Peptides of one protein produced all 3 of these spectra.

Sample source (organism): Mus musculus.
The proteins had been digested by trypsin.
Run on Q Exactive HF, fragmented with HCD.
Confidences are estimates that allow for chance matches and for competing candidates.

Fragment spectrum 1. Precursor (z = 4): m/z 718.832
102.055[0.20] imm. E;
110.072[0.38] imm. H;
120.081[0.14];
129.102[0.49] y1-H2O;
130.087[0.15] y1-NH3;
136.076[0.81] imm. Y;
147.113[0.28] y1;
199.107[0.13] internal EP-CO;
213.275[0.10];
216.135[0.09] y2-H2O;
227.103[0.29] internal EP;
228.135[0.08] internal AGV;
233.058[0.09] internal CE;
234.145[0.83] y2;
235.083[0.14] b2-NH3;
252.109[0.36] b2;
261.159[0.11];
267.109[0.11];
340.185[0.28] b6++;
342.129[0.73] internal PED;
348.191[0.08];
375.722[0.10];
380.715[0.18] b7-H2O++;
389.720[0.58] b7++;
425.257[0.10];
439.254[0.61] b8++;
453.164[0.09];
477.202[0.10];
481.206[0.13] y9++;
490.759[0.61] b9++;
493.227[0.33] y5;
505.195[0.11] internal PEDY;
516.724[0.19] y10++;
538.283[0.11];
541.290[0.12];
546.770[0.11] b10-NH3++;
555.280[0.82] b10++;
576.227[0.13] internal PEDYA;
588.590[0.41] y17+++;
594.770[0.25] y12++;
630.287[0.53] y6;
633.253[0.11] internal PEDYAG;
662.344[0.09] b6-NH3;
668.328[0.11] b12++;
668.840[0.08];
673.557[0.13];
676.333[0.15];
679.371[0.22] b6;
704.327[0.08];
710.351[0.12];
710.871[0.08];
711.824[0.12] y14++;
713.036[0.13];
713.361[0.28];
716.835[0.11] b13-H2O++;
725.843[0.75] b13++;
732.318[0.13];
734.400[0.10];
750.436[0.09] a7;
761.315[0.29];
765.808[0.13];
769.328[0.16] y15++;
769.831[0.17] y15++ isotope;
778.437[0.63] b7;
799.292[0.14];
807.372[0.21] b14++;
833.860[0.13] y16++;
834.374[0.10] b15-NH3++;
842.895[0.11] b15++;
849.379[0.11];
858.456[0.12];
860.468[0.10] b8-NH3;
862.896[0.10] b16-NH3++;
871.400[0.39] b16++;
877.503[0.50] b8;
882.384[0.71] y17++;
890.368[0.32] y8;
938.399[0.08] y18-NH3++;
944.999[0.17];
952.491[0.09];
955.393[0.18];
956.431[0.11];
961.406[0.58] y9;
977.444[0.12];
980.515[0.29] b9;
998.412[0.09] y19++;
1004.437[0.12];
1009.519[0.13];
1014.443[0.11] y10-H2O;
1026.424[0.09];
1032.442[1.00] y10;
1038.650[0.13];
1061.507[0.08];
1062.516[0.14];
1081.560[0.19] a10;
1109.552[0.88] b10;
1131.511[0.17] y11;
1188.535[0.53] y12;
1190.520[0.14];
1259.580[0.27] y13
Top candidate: NHARVTVVCEPEDYAGVAAEMHGSDSK
Est. probability: 0.99

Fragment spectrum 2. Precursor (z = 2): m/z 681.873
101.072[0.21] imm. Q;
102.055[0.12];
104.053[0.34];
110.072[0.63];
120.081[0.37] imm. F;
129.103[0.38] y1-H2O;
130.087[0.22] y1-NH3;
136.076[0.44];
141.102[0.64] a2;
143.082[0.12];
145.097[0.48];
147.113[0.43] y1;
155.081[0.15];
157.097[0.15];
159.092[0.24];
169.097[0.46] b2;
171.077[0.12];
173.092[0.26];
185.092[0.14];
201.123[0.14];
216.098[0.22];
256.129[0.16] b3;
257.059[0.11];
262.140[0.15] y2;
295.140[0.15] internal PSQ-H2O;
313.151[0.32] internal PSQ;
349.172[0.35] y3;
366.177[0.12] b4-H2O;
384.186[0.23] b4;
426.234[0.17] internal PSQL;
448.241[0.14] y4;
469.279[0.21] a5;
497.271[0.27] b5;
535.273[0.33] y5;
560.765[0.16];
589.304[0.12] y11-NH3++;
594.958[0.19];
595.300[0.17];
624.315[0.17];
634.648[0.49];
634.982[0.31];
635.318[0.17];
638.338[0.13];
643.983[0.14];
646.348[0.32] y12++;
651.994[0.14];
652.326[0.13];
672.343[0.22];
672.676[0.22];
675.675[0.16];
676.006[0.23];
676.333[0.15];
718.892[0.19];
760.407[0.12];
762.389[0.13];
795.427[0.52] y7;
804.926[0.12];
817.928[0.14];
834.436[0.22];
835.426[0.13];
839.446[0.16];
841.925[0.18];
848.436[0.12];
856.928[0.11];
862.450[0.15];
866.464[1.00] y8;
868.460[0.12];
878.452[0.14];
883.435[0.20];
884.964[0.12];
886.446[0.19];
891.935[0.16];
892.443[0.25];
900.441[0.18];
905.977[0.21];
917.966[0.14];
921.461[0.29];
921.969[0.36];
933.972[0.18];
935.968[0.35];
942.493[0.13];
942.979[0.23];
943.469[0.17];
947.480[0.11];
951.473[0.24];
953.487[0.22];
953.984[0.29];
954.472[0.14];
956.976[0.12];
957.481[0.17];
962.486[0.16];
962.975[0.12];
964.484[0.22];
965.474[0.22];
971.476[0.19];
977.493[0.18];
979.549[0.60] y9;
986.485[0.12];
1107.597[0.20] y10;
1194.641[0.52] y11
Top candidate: APSQLALFSVSDK
Est. probability: 0.90

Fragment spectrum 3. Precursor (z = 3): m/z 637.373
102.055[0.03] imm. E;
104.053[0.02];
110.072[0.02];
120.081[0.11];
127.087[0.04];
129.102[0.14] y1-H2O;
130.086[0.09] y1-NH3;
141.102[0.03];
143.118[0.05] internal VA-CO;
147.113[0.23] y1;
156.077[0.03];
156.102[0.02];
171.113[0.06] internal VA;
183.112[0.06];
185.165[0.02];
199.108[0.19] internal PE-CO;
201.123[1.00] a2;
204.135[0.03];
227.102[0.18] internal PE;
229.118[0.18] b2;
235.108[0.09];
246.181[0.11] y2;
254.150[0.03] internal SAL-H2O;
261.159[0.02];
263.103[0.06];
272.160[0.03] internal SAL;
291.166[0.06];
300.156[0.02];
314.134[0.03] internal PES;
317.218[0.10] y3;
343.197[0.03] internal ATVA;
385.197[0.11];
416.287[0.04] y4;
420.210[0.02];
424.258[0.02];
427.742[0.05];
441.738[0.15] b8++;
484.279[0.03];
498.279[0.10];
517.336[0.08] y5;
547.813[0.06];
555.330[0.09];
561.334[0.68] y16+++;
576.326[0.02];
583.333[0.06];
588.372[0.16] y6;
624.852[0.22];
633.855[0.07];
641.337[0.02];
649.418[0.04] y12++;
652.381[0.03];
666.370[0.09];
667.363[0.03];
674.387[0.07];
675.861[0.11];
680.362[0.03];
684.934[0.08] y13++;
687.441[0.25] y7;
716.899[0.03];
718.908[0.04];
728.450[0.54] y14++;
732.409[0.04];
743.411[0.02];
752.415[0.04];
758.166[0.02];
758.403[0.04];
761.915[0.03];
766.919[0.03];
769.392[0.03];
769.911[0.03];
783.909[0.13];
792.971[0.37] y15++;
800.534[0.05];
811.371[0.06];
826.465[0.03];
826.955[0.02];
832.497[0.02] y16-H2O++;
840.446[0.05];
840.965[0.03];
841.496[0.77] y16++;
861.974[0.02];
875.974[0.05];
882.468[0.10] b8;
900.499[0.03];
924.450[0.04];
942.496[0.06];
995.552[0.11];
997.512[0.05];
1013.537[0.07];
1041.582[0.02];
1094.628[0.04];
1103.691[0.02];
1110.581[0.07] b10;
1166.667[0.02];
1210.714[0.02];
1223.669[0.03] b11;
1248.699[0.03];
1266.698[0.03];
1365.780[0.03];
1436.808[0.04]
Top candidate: DLPESALRDLIVATVAVK
Est. probability: 0.98

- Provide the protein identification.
  Bifunctional purine biosynthesis protein ATIC (Atic, Q9CWJ9).

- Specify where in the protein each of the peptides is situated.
  APSQLALFSVSDK (2-14), NHARVTVVCEPEDYAGVAAEMHGSDSK (138-164), DLPESALRDLIVATVAVK (409-426).

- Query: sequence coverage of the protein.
  That is 58 of 592 residues, so 10%.